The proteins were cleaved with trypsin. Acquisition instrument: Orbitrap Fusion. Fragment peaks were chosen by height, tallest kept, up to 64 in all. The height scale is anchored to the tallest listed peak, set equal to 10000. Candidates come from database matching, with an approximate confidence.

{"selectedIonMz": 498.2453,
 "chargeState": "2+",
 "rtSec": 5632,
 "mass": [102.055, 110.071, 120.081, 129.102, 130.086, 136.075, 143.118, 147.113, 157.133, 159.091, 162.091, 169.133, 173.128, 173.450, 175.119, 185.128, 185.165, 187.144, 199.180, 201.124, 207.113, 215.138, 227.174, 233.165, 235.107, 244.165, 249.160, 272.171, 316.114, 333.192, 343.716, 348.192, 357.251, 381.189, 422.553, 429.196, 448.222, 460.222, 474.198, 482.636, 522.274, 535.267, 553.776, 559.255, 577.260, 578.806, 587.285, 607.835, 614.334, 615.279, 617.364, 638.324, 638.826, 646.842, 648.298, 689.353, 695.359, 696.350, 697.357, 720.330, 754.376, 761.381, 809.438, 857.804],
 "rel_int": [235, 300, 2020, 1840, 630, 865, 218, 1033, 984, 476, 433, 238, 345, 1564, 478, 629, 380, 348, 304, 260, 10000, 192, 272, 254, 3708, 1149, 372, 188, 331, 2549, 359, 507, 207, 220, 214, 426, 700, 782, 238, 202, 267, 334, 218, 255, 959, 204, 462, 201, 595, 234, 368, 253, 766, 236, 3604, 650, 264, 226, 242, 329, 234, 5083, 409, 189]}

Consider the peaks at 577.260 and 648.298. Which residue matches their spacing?
The distance between the peaks is 71.038, which fits the residue mass of alanine (A), 71.037.

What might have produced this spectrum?
SFLAEDWK
Conf.: confident

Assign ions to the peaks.
207.113	a2+
761.381	y6+
235.107	b2+
648.298	y5+
333.192	y2+
120.081	imm(F)
129.102	y1-H2O+
147.113	y1+
157.133	LA-CO internal
577.260	y4+
448.222	y3+
130.086	y1-NH3+
185.128	LA internal
348.192	b3+
159.091	imm(W)
429.196	LAED internal
316.114	AED internal
559.255	y4-H2O+
102.055	imm(E)

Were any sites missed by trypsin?
None.